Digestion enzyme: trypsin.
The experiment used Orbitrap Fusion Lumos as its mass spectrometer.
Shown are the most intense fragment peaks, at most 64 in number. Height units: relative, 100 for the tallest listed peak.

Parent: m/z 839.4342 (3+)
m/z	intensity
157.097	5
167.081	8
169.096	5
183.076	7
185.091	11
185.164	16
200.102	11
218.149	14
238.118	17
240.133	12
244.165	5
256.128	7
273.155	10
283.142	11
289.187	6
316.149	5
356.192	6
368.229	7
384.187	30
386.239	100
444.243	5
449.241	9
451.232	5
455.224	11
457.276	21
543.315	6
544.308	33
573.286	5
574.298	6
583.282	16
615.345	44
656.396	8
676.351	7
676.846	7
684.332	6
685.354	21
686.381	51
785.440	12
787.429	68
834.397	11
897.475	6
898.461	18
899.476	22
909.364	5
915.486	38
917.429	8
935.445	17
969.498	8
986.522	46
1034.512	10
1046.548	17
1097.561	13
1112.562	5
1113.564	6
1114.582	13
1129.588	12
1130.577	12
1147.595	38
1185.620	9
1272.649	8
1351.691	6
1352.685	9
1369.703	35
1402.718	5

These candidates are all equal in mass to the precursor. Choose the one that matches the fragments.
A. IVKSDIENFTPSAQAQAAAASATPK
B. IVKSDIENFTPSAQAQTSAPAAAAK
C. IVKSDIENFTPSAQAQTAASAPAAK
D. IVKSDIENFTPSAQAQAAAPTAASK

C, which is IVKSDIENFTPSAQAQTAASAPAAK.

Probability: 99%
Peak annotations: 157.097 (internal PS-CO), 167.081 (internal PS-H2O), 169.096 (internal AP), 185.091 (internal PS), 185.164 (a2), 200.102 (internal AQ), 218.149 (y2), 238.118 (internal PSA-H2O), 240.133 (internal APA), 256.128 (internal PSA), 289.187 (y3), 316.149 (internal SDI), 368.229 (y4-H2O), 384.187 (internal PSAQ), 386.239 (y4), 444.243 (internal KSDI), 449.241 (y10-H2O++), 455.224 (internal PSAQA), 457.276 (y5), 543.315 (b5), 544.308 (y6), 574.298 (b10++), 583.282 (internal PSAQAQ), 615.345 (y7), 656.396 (b6), 676.351 (y15-H2O++), 676.846 (y15-NH3++), 685.354 (y15++), 686.381 (y8), 785.440 (b7), 787.429 (y9), 897.475 (y10-H2O), 898.461 (y10-NH3), 899.476 (b8), 915.486 (y10), 969.498 (y11-NH3), 986.522 (y11), 1046.548 (b9), 1097.561 (y12-NH3), 1114.582 (y12), 1129.588 (b10-H2O), 1130.577 (b10-NH3), 1147.595 (b10), 1185.620 (y13), 1272.649 (y14), 1351.691 (y15-H2O), 1352.685 (y15-NH3), 1369.703 (y15), 1402.718 (b13)